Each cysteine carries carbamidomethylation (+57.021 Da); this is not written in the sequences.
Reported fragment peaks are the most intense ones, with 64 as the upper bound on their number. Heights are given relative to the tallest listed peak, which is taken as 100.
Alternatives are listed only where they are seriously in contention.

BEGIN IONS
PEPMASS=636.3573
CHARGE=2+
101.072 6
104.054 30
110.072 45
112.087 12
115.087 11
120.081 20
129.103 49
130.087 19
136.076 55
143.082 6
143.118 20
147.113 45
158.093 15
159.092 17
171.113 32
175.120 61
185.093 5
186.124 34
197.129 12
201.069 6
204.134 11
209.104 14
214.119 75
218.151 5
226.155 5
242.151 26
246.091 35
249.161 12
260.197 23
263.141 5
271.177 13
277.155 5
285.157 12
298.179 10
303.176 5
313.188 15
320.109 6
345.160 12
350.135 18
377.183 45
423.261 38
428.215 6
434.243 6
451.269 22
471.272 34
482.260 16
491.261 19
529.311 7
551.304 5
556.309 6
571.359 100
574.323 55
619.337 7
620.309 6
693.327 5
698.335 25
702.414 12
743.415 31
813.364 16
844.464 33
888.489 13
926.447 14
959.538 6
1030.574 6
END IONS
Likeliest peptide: VAAAAWKPSATAK - 99%
Chemical formula: C58H94N16O16; Calculated monoisotopic mass: 1270.7034 Da; Precursor error: -2.6 ppm; Share of listed intensity explained: 34%; Bond coverage: 8 of 12; Organism: Neurospora crassa; Measured neutral mass: 1270.700 Da
Annotated peaks: 129.103 [y1-H2O] | 130.087 [y1-NH3] | 143.118 [a2] | 147.113 [y1] | 159.092 [imm(W)] | 171.113 [b2] | 214.119 [internal AAA] | 218.151 [y2] | 242.151 [b3] | 285.157 [internal AAAA] | 313.188 [b4] | 428.215 [internal PSATA] | 471.272 [y9-H2O 2+] | 551.304 [y11 2+] | 556.309 [y6-H2O] | 574.323 [y6] | 702.414 [y7] | 888.489 [y8] | 959.538 [y9] | 1030.574 [y10]

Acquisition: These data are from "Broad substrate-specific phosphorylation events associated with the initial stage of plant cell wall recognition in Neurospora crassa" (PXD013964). Species of origin: Neurospora crassa. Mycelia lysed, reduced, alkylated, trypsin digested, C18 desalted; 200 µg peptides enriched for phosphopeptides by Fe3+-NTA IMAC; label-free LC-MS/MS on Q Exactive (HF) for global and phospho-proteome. Protease: trypsin.